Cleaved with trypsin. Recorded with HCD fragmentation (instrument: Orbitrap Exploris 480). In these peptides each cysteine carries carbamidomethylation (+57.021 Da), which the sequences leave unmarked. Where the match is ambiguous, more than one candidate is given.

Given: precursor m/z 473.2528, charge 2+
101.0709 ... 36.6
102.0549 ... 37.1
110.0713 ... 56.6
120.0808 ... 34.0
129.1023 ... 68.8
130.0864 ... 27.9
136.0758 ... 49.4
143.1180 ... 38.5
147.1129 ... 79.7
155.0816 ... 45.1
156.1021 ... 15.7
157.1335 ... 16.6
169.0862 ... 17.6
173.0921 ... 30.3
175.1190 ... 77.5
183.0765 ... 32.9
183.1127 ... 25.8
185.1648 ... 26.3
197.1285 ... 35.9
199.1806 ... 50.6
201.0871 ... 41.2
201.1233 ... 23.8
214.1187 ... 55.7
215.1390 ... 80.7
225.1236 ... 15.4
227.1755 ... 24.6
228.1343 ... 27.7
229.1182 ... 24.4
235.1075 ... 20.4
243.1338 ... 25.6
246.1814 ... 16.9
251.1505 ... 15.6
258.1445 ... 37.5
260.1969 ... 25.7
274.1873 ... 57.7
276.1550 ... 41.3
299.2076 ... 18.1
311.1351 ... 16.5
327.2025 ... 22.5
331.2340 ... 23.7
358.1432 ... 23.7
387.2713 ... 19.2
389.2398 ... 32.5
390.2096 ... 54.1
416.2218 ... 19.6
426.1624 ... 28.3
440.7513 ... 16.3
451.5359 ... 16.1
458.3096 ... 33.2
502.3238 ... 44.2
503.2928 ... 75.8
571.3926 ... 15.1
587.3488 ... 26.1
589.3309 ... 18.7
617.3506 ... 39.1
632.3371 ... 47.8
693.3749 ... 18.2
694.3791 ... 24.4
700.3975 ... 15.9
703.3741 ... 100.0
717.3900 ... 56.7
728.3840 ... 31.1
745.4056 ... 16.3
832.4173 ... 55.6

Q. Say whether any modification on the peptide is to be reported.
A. No modifications to list.

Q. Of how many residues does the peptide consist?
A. 8 residues in total.

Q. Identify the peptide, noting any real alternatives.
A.
1. ELAEITNR (prob. 0.98)

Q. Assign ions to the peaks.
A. y6 = 703.3741, a2 = 215.1390, y1 = 175.1190, y4 = 503.2928, y3 = 390.2096, y5 = 632.3371, a1 = 102.0549, b2 = 243.1338, b2-H2O = 225.1236

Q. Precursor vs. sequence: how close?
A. That is an error of -1.8 ppm, since the calculated m/z is 473.2536.